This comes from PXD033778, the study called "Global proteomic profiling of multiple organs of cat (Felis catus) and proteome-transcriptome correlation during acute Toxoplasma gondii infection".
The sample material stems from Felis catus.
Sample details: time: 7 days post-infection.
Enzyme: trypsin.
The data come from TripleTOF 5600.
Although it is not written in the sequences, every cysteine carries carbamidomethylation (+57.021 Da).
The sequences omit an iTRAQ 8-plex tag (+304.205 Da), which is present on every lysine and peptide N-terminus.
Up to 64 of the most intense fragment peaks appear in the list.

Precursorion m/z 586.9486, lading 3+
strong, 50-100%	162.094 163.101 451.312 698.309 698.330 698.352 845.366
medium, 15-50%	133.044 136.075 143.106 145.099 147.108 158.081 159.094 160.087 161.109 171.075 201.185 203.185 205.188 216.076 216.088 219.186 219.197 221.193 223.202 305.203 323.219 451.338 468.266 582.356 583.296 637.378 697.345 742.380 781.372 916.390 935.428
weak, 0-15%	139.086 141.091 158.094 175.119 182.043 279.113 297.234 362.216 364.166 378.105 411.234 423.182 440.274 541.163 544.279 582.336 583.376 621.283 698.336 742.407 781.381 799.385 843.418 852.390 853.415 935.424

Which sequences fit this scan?
YDDM[Oxidation]ATCMK
Confidence: secure
Competing matches: -

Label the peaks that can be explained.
[(451.312, "y1"), (582.356, "y2"), (742.380, "y3"), (843.418, "y4"), (468.266, "b1"), (583.296, "b2"), (916.390, "b5"), (852.390, "b5-64"), (440.274, "a1"), (136.075, "Imm-Y")]

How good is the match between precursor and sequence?
The calculated m/z comes out at 586.9489, for an error of -0.5 ppm.

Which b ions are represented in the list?
b1, b2 and b5.